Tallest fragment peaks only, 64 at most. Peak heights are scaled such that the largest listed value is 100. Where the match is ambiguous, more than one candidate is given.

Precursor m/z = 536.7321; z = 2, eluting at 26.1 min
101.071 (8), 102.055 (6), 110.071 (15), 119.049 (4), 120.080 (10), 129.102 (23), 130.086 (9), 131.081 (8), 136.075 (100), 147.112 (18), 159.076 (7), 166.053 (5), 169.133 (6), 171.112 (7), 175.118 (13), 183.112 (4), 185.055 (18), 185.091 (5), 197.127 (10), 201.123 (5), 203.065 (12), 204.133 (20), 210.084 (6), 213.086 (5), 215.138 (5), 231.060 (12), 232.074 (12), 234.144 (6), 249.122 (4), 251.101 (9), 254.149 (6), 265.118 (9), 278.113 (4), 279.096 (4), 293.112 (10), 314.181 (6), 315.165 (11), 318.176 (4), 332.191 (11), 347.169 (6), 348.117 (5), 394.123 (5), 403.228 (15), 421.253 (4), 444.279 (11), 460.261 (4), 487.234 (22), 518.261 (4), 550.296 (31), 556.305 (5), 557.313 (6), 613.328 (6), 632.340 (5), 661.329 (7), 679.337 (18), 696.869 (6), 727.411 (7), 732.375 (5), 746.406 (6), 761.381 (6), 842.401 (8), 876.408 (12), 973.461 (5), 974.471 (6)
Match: DDYEFAQGK
Certainty: high, 99%
Mods: none
Calculated monoisotopic mass: 1071.4509 Da
Intensity explained: 57%
Cleavages seen: 7 of 8
Order taken from the database: none
Interpreted peaks:
ion	m/z
y1	147.112
y2	204.133
y3	332.191
y4	403.228
y5	550.296
y6	679.337
y7	842.401
b2	231.060
b3	394.123
y1-H2O	129.102
y1-NH3	130.086
y3-H2O	314.181
y3-NH3	315.165
y6-H2O	661.329
a2	203.065
internal DY-CO	251.101
internal YE-CO	265.118
internal DY	279.096
internal YE	293.112
internal FAQ	347.169
imm(Q)	101.071
imm(E)	102.055
imm(F)	120.080
imm(Y)	136.075

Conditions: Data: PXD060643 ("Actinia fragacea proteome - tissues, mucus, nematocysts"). Species sampled: Actinia fragacea. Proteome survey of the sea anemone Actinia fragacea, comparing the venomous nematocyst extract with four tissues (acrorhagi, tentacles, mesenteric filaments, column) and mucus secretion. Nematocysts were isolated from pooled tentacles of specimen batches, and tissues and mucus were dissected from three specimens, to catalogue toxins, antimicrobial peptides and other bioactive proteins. Sample conditions: extract: SDT buffer protein extract, trypsin digest. Proteins were proteolysed with trypsin. Acquisition: HCD on Q Exactive HF.